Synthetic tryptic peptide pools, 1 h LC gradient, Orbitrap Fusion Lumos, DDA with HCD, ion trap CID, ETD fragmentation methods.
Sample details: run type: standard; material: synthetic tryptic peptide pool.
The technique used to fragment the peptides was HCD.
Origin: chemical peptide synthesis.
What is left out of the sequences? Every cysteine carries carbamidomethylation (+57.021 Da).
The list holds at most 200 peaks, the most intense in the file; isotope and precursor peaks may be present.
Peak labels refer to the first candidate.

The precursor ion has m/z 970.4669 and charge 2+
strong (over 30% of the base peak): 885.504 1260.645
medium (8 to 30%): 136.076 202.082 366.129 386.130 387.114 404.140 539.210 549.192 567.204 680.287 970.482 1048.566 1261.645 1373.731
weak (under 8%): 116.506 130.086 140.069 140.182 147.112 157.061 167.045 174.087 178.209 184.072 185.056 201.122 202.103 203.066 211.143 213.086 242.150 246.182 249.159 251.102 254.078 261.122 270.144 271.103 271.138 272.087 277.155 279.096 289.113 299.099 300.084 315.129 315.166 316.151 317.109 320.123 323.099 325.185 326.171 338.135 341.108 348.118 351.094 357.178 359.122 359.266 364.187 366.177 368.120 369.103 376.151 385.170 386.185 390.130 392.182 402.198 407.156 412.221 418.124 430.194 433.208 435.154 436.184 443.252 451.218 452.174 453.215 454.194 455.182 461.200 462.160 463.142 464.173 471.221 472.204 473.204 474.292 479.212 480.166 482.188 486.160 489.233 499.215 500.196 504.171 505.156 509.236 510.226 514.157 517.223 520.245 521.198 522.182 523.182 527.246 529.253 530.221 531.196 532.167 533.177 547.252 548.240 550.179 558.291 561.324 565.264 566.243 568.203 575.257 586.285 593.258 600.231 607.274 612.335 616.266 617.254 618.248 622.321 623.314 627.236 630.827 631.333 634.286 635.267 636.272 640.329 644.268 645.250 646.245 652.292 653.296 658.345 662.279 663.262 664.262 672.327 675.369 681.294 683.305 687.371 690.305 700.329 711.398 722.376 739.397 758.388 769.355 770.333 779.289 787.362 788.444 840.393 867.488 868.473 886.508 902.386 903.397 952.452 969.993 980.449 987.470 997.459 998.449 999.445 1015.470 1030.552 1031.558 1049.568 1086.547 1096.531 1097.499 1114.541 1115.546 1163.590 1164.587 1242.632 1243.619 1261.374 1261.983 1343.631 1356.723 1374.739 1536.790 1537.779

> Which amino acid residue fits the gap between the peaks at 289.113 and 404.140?
Subtraction gives 115.027, which matches the residue mass of aspartate (D) (115.027).

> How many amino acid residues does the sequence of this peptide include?
17 residues.

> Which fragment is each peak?
mz,ion
147.112,y1 +K
246.182,y2 +V
359.266,y3 +L
474.292,y4 +D
561.324,y5 +S
675.369,y6 +N
788.444,y7 +L
885.504,y8 +P
443.252,y8^2+
1048.566,y9 +Y
1163.590,y10 +D
1260.645,y11 +P
630.827,y11^2+
1373.731,y12 +L
687.371,y12^2+
1536.790,y13 +Y
202.082,b2 +SN
289.113,b3 +S
404.140,b4 +D
567.204,b5 +Y
680.287,b6 +L
130.086,y1-NH3
658.345,y6-NH3
867.488,y8-H2O
868.473,y8-NH3
1030.552,y9-H2O
1242.632,y11-H2O
1243.619,y11-NH3
184.072,b2-H2O
185.056,b2-NH3
271.103,b3-H2O
272.087,b3-NH3
386.130,b4-H2O
387.114,b4-NH3
549.192,b5-H2O
550.179,b5-NH3
662.279,b6-H2O
663.262,b6-NH3
174.087,a2
261.122,a3
376.151,a4
539.210,a5
652.292,a6
203.066,int SD
211.143,int LP
213.086,int PD
249.159,int YL-CO
251.102,int DY-CO
277.155,int YL
279.096,int DY
299.099,int NSD-H2O
315.166,int LNS
316.151,int SDL
317.109,int NSD
325.185,int PLN
326.171,int LPD
348.118,int SDY-H2O
366.129,int SDY
392.182,int DYL
412.221,int PLNS
430.194,int LNSD
473.204,int PDYP
479.212,int SDYL
480.166,int NSDY
489.233,int DYLP
527.246,int PLNSD
586.285,int PDYPL
640.329,int PLNSDL
700.329,int PDYPLN
136.076,imm Y
568.203,b5 13C
631.333,y11^2+ 13C
653.296,a6 13C
664.262,b6-NH3 13C
681.294,b6 13C
886.508,y8 13C
1031.558,y9-H2O 13C
1049.568,y9 13C
1164.587,y10 13C
1261.645,y11 13C
1374.739,y12 13C
1537.779,y13 13C

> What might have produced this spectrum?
{"SNSDYLPDYPLNSDLVK": 0.99}